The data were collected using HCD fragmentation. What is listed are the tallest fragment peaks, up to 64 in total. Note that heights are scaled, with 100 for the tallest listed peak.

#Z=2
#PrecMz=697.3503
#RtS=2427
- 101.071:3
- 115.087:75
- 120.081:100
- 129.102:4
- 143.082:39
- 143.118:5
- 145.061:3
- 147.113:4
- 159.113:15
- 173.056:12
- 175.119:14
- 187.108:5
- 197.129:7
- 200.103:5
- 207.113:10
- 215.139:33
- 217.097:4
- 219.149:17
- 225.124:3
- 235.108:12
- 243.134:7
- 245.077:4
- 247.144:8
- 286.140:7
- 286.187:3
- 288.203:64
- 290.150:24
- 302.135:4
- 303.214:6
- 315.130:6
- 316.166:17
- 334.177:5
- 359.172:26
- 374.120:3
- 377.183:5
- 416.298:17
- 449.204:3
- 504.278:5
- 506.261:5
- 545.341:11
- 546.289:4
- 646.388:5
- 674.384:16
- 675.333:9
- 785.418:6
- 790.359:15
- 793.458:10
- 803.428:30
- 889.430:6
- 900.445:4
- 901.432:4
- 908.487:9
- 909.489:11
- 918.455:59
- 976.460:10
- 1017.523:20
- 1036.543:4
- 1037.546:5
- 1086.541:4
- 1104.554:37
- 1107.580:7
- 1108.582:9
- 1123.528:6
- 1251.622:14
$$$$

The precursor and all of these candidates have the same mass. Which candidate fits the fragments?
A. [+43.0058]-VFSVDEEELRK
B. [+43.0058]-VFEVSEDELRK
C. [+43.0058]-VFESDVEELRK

Candidate A, [+43.0058]-VFSVDEEELRK. Matched b and y ions: 13 for A, 8 for B and 9 for C.

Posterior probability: 99%
Peak assignments:
mz,ion
115.09,a(1)
120.08,Imm-F
129.10,y(1)-H2O
143.08,b(1)
147.11,y(1)
159.11,int. SV-CO
187.11,int. SV
207.11,int. FS-CO
215.14,int. EL-CO
217.10,int. FS-H2O
225.12,int. EL-H2O
235.11,int. FS
243.13,int. EL
245.08,int. DE
286.19,y(2)-NH3
290.15,b(2)
302.14,int. SVD
303.21,y(2)
316.17,int. FSV-H2O
334.18,int. FSV
359.17,b(3)-H2O
374.12,int. DEE
377.18,b(3)
416.30,y(3)
449.20,int. FSVD
545.34,y(4)
674.38,y(5)
785.42,y(6)-H2O
803.43,y(6)
900.45,y(7)-H2O
901.43,y(7)-NH3
918.46,y(7)
1017.52,y(8)
1086.54,y(9)-H2O
1104.55,y(9)
1251.62,y(10)